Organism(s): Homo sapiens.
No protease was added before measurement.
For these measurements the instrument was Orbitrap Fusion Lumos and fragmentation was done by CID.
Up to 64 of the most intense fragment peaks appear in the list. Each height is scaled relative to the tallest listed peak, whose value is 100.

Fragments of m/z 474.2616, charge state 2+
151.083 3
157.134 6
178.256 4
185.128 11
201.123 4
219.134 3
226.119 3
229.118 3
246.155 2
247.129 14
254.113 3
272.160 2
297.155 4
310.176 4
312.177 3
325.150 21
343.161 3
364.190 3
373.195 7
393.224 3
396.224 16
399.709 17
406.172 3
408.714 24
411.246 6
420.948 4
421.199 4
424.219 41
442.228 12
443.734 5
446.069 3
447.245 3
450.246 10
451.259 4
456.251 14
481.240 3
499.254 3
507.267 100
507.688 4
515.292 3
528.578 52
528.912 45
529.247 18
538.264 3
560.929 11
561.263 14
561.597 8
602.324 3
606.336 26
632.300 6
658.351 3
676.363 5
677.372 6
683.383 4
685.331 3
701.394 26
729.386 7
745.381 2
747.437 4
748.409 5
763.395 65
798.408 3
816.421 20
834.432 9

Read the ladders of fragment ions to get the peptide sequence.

For the precursor at m/z 474.2616 in charge state 2+, the neutral mass is 946.509 Da.

Here is the y series, read from the C-terminus and starting from water plus a proton (19.018):
y2 247.129: +228.111 = maybe D + L/I, or E + V, or M + P; order not shown
y 676.363: +429.234 = residues not identified by this step
y 763.395: +87.032 = S
y 834.432: +71.037 = A
Intact peptide (MH+) less the final y ion: 113.08 = L/I

The b series is read from the N-terminus and starts from a proton (1.007):
b2 185.128: +184.121 = maybe A + L/I; order not shown
b3 272.160: +87.032 = S
b5 515.292: +243.132 = maybe D + K, or R + S; order not shown
b6 602.324: +87.032 = S
b7 701.394: +99.070 = V
b8 816.421: +115.027 = D
Subtract the last b ion from the whole peptide (MH+, less water): 113.08 = L/I

From these steps alone: LAS<243.132>SVDL. L = Leu or Ile.

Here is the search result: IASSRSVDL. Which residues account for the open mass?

243.132 = SR (calculated 243.133)
Total: 946.508 Da calculated, 946.509 Da from the precursor.

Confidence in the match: high
Ions assigned:
157.134: a2
185.128: b2
229.118: y2-H2O
247.129: y2
272.160: b3
373.195: y7-H2O(2+)
399.709: b8-H2O(2+)
408.714: b8(2+)
515.292: b5
602.324: b6
658.351: y6-H2O
676.363: y6
683.383: b7-H2O
701.394: b7
745.381: y7-H2O
763.395: y7
798.408: b8-H2O
816.421: b8
834.432: y8